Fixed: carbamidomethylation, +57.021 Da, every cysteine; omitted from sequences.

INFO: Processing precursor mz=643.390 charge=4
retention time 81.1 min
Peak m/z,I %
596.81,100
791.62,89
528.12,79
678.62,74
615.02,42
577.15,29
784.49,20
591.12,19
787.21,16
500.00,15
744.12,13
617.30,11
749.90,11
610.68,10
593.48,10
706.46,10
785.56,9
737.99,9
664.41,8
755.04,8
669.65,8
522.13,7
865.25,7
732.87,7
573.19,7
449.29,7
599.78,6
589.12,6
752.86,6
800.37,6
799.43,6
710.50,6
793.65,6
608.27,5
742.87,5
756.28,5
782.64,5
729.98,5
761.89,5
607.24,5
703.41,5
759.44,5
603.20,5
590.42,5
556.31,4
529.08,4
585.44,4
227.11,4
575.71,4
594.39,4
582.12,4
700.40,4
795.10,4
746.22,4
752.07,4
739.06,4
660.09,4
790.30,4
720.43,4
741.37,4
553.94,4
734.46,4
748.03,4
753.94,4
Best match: DALRKAELRLKRTVQKAFASLR, probability 0.90
Modified residues: none | Elemental formula: C113H200N38O30 | Intensity explained: 19% | Bond coverage: 3 of 21 | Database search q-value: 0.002 | From protein: Ribosome-associated molecular chaperone sks2 (sks2, Q10284) | Protein's organism: Schizosaccharomyces pombe | Order not fixed by the main ion series: D1-E7, L8-K16, F18-R22
Assigned peaks: 593.48 = y5; 664.41 = y6; 596.81 = y15^3; 784.49 = b7; 594.39 = y5+i; 785.56 = b7+i

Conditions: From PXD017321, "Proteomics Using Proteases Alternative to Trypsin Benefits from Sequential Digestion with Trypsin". Organism: Schizosaccharomyces pombe OY26. Sample conditions: strain: oy26; material: whole cell lysate; extract: in-gel digest with AspN. Digestion of the proteins employed Asp-N. The peptide ions were fragmented by CID; the mass spectrometer was LTQ Orbitrap Elite. Fragments were measured at unit resolution, so match them within 0.5 m/z.